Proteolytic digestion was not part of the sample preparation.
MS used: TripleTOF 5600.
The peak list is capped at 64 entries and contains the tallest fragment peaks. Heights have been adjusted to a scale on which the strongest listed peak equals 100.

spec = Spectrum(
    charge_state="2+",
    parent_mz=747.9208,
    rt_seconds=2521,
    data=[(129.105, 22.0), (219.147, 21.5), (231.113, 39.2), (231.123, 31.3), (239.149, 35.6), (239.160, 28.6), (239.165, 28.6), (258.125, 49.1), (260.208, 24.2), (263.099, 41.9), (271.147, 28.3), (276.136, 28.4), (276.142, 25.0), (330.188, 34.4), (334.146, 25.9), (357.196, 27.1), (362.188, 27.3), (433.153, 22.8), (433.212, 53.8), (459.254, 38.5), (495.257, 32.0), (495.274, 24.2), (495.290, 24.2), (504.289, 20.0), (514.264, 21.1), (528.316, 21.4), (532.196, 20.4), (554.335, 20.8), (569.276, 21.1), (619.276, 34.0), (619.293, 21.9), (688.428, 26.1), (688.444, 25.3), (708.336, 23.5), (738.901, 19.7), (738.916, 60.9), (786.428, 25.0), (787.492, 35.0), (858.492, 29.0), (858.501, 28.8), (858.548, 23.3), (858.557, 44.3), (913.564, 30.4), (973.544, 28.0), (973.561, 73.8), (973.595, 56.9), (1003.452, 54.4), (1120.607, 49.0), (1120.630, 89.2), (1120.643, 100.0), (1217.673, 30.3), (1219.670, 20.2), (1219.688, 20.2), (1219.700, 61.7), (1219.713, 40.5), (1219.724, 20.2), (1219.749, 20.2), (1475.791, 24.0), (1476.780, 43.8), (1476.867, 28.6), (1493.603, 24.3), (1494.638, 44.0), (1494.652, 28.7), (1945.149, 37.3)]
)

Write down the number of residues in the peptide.
Its length is 13 residues.

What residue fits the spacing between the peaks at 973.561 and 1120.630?
A difference of 147.069 is observed; it matches phenylalanine (F), residue mass 147.068.

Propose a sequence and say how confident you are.
QFVFDAVTDVIIK
Estimated confidence: secure
Also possible: nothing close

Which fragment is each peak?
y6 = 688.428, y7 = 787.492, y9 = 973.561, y10 = 1120.630, y11 = 1219.688, b2 = 276.136, b6 = 708.336, y1-H2O = 129.105, b2-H2O = 258.125, b3-H2O = 357.196, b5-H2O = 619.293, precursor-H2O^2 = 738.901, FDA internal = 334.146, VFDA internal = 433.212

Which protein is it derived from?
Guanine nucleotide-binding protein G(i) subunit alpha-3 (GNAI3, P08754), residues 333 to 345 (not unique: other genes encoding it, 2).

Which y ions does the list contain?
y6, y7, y9, y10 and y11.

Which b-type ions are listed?
b2 and b6.

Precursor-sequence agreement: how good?
Error +9.4 ppm vs. calculated m/z 747.9138.